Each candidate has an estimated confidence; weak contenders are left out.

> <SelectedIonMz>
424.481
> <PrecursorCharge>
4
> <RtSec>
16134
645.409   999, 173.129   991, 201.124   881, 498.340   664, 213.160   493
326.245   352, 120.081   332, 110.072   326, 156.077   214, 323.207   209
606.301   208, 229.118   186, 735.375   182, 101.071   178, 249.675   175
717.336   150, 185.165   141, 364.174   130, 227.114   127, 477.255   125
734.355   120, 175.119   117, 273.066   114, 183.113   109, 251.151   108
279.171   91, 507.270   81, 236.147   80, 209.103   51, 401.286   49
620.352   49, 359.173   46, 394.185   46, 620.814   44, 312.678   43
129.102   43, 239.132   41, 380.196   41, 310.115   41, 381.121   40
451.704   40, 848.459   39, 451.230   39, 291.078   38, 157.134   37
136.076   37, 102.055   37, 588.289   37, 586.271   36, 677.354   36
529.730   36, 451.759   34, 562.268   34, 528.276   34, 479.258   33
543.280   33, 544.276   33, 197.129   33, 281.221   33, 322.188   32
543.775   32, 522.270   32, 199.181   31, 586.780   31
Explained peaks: 201.12: a2; 110.07: imm. H; 156.08: y1; 606.30: y5; 229.12: b2; 101.07: imm. Q; 717.34: y6-NH3; 364.17: y3; 227.11: y2; 477.26: y4; 734.36: y6; 507.27: internal-LHQQ; 209.10: y2-H2O; 359.17: y6-NH3 2+; 394.19: internal-HQQ; 620.81: y10 2+; 239.13: y4 2+; 380.20: internal-ELH; 848.46: b7; 451.23: internal-ELHA; 102.06: imm. E; 588.29: y5-H2O; 677.35: y11 2+; 479.26: internal-DLLH; 543.28: y9-H2O 2+; 544.28: y9-NH3 2+ iso1; 322.19: internal-LHA; 543.78: y9-NH3 2+
Interpretation: LDLLHQQLQELHAH
Reliability: 99%
Modifications: none | Molecular formula: C75H119N23O22 | Share of listed intensity explained: 36% | Bond coverage: 10 of 13 | Observed mass: 1693.895 Da

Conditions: In terms of species, the sample is from Homo sapiens. The sample: extract: multidrug inhibitor bead kinase enrichment; method: 2 m monolithic silica-C18 column, Q Exactive. Precursors were fragmented using HCD.